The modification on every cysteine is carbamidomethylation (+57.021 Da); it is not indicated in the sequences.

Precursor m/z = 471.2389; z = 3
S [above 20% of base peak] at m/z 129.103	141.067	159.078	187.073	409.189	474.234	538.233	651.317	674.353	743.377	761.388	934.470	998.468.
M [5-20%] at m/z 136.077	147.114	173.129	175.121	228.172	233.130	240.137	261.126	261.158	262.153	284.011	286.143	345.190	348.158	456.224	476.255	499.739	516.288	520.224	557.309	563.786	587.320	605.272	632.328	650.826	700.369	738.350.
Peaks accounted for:
| m/z | ion |
|---|---|
| 175.12 | y1 |
| 262.15 | y2 |
| 409.19 | y3 |
| 538.23 | y4 |
| 651.32 | y5 |
| 738.35 | y6 |
| 998.47 | y8 |
| 499.74 | y8++ |
| 563.79 | y9++ |
| 187.07 | b2 |
| 286.14 | b3 |
| 674.35 | b6 |
| 761.39 | b7 |
| 345.19 | y3-CH4SO |
| 474.23 | y4-CH4SO |
| 520.22 | y4-H2O |
| 587.32 | y5-CH4SO |
| 934.47 | y8-CH4SO |
| 743.38 | b7-H2O |
| 159.08 | a2 |
| 228.17 | internal-VK |
| 233.13 | internal-PY-CO |
| 261.13 | internal-PY |
| 348.16 | internal-PYS |
| 476.26 | internal-KPYS |
| 136.08 | immonium Y |
Candidate: GEVKPYSIEM(+15.99)SR
P(correct): 0.99
Alternatives: n/a
Chemical formula: C60H98N16O21S
Calculated monoisotopic mass: 1410.6813 Da
Error: +9.6 ppm
Share of listed intensity explained: 74%
Cleavages seen: 9 of 11
Protein: COMM domain-containing protein 8 (COMMD8, Q9NX08)
Taxon: Homo sapiens

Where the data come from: The biological material was derived from Homo sapiens. How were the ions fragmented? By HCD.